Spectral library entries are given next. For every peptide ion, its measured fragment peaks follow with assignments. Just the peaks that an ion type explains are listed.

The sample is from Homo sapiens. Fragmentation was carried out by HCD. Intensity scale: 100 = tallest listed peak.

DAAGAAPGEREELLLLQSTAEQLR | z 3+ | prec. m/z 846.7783
101.0713   5 "imm. Q" | 159.0763   11 "a2" | 175.1189   26 "y1" | 187.0712   22 "b2" | 199.1794   9 "int LL-CO" | 200.1034   9 "int AAG" | 227.1754   11 "int LL" | 258.1086   10 "b3"
271.1419   7 "int AAGA" | 284.1240   6 "int PGE" | 288.2019   8 "y2" | 315.1303   23 "b4" | 358.1747   6 "a5" | 368.1560   8 "b5-H2O" | 386.1657   22 "b5" | 416.2614   10 "y3"
440.2225   5 "int PGER" | 457.2036   27 "b6" | 545.3056   25 "y4" | 616.3414   27 "y5" | 634.2979   9 "b13++" | 634.7993   10 "b13++ isotope" | 690.8427   9 "b14++" | 691.3412   10 "b14++ isotope"
717.3884   30 "y6" | 804.4199   83 "y7" | 900.0034   7 "y15++" | 915.4582   11 "y8-NH3" | 932.4808   59 "y8" | 1041.5669   100 "y18++" | 1045.5562   39 "y9" | 1077.0715   20 "y19++"
1077.5731   28 "y19++ isotope" | 1141.1072   23 "y21++" | 1158.6426   21 "y10" | 1380.6661   19 "b14" | 1493.7642   11 "b15"
Est. probability: 0.99

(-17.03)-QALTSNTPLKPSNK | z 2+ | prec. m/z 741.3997
101.0708   6 "imm. Q" | 129.1019   79 "y1-H2O" | 130.0859   13 "y1-NH3" | 147.1123   23 "y1" | 155.0807   4 "a2" | 183.1483   7 "int PL-CO" | 187.1434   17 "int LT-CO" | 197.1283   7 "int LT-H2O"
202.0818   5 "int SN" | 211.1435   11 "int PL" | 215.1384   13 "int LT" | 216.0974   11 "int NT" | 242.1854   4 "int LK" | 261.1554   10 "y2" | 268.1639   9 "a3" | 285.1181   4 "int TSN-H2O"
296.1587   17 "b3" | 299.1338   6 "int PSN" | 303.1291   15 "int TSN" | 339.2378   38 "int PLK" | 348.1874   8 "y3" | 369.2112   6 "a4" | 379.1973   16 "b4-H2O" | 397.2071   39 "b4"
404.1785   7 "int TSNT" | 427.2298   12 "y4-H2O" | 428.2129   6 "y4-NH3" | 445.2392   100 "y4" | 466.2274   16 "b5-H2O" | 543.2980   7 "y10++" | 573.3336   16 "y5" | 580.2704   4 "b6-H2O"
585.3087   5 "y11-NH3++" | 593.8209   7 "y11++" | 681.3212   5 "b7-H2O" | 699.3268   22 "b7" | 732.3875   7 "p-H2O++" | 732.8887   11 "p-NH3++" | 766.4440   5 "y7-NH3" | 783.4706   55 "y7"
884.5161   10 "y8" | 981.5292   4 "y9-NH3" | 998.5641   10 "y9" | 1068.5623   5 "y10-NH3" | 1085.5984   12 "y10"
Est. probability: 0.99

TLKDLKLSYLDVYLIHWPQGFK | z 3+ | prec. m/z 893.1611
187.1442   30 "a2" | 215.1386   8 "b2" | 226.1186   7 "int PQ" | 229.1183   10 "int DL" | 242.1864   8 "int LK" | 277.1546   5 "y2-NH3" | 294.1809   6 "y2" | 324.1450   6 "int HW"
351.2026   16 "y3" | 357.2137   6 "int LKD" | 450.2296   23 "y7++" | 458.2596   20 "b4" | 506.7707   9 "y8++" | 563.3085   6 "y9++" | 571.3444   21 "b5" | 576.3136   100 "y5"
644.8471   9 "y10++" | 645.8704   21 "b11++" | 694.3787   13 "y11++" | 695.4015   17 "b12++" | 699.4391   8 "b6" | 762.3926   56 "y6" | 776.9354   10 "b13++" | 812.5353   11 "b7"
821.7880   15 "y20+++" | 833.4771   11 "b14++" | 899.4473   59 "y7" | 933.4879   13 "y15++" | 958.5524   11 "b16++" | 990.0288   10 "y16++" | 990.5276   18 "y16++ isotope" | 1012.5366   40 "y8"
1054.0712   8 "y17++" | 1054.5767   20 "y17++ isotope" | 1062.6056   6 "b9" | 1110.6085   7 "y18++" | 1111.1085   13 "y18++ isotope" | 1125.6212   22 "y9" | 1168.1217   13 "y19++" | 1175.6848   10 "b10"
1232.1730   8 "y20++" | 1288.6891   29 "y10" | 1290.7094   18 "b11" | 1387.7582   9 "y11" | 1389.8041   11 "b12" | 1502.7792   11 "y12" | 1552.8468   6 "b13" | 1665.9186   6 "b14"
1779.0416   10 "b15"
Est. probability: 0.99

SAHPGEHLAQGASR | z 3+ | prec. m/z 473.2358
110.0718   100 "imm. H" | 112.0876   2 "imm. R-NH3" | 131.0818   5 "a2" | 155.0822   6 "int PG" | 158.0927   4 "y1-NH3" | 175.1195   12 "y1" | 235.1198   6 "int HP" | 249.0976   6 "int EH-H2O"
251.1502   3 "int HL" | 267.1090   4 "int EH" | 278.1252   27 "b3-H2O" | 284.1242   7 "int PGE" | 296.1358   21 "b3" | 324.1282   5 "int GEH" | 333.1861   3 "y3" | 390.2107   31 "y4"
393.1870   6 "b4" | 421.1829   13 "int HPGE" | 500.2585   6 "y5-H2O" | 501.2427   13 "y5-NH3" | 518.2703   20 "y5" | 534.2700   4 "int PGEHL" | 561.7943   5 "y11++" | 562.2908   5 "y11++ isotope"
589.3065   72 "y6" | 605.3092   4 "int PGEHLA" | 702.3899   29 "y7" | 716.3150   15 "b7"
Est. probability: 0.99

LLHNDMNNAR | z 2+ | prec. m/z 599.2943
158.0932   1 "y1-NH3" | 175.1191   14 "y1" | 199.1805   13 "a2" | 251.1507   13 "int LH" | 252.1089   13 "int HN" | 346.2251   6 "b3-H2O" | 360.2020   2 "y3" | 364.2346   16 "b3"
367.1353   2 "int HND" | 474.2429   6 "y4" | 477.2073   2 "y8-H2O++" | 477.6989   13 "y8-NH3++" | 486.2097   100 "y8++" | 534.2435   2 "y9-NH3++" | 542.7518   12 "y9++" | 590.7837   3 "p-NH3++"
605.2822   23 "y5" | 720.3057   25 "y6" | 817.3272   8 "y7-NH3" | 834.3521   78 "y7" | 838.3936   2 "b7" | 971.4119   25 "y8"
Est. probability: 0.99

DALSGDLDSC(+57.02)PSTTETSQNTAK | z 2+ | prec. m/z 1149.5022
130.0858   2 "y1-NH3" | 147.1129   5 "y1" | 159.0766   7 "a2" | 187.0714   22 "b2" | 201.1233   8 "y2-NH3" | 216.0976   3 "int SQ" | 218.1499   7 "y2" | 229.1181   5 "int DL"
248.0698   2 "int SC(+57.02)" | 260.0876   17 "int SGD" | 272.1607   5 "a3" | 286.1393   3 "int GDL" | 300.1553   27 "b3" | 319.1975   8 "y3" | 344.1441   5 "int DLD" | 345.0861   4 "int DSC(+57.02)-H2O"
359.1922   2 "a4" | 363.0970   4 "int DSC(+57.02)" | 369.1767   7 "b4-H2O" | 373.1716   19 "int LSGD" | 387.1872   15 "b4" | 401.1663   6 "int GDLD" | 416.2125   3 "y4-NH3" | 426.1978   6 "b5-H2O"
433.2405   14 "y4" | 444.2079   4 "b5" | 516.2295   4 "int PSTTE" | 541.2254   12 "b6-H2O" | 544.2708   5 "y5-NH3" | 559.2358   19 "b6" | 561.2992   10 "y5" | 617.2778   4 "int PSTTET"
632.8033   2 "y12++" | 644.3241   3 "a7" | 648.3311   22 "y6" | 654.3096   5 "b7-H2O" | 672.3210   9 "b7" | 704.3069   3 "y13-NH3++" | 731.3657   2 "y7-H2O" | 732.3558   2 "y7-NH3"
749.3786   24 "y7" | 769.3373   4 "b8-H2O" | 787.3479   6 "b8" | 856.3727   3 "b9-H2O" | 860.4131   3 "y8-H2O" | 874.3776   3 "b9" | 878.4202   15 "y8" | 979.4683   18 "y9"
1016.4026   3 "b10-H2O" | 1047.4634   3 "y20-H2O++" | 1080.5177   10 "y10" | 1167.5488   10 "y11" | 1246.5916   12 "y12-H2O" | 1264.6014   100 "y12" | 1406.6112   3 "y13-H2O" | 1424.6316   18 "y13"
1493.6498   3 "y14-H2O" | 1494.6531   3 "y14-H2O isotope" | 1511.6630   20 "y14" | 1608.6729   3 "y15-H2O" | 1609.6705   3 "y15-NH3" | 1626.6898   17 "y15" | 1739.7745   5 "y16" | 1854.7911   3 "y17"
1911.8196   3 "y18"
Est. probability: 0.99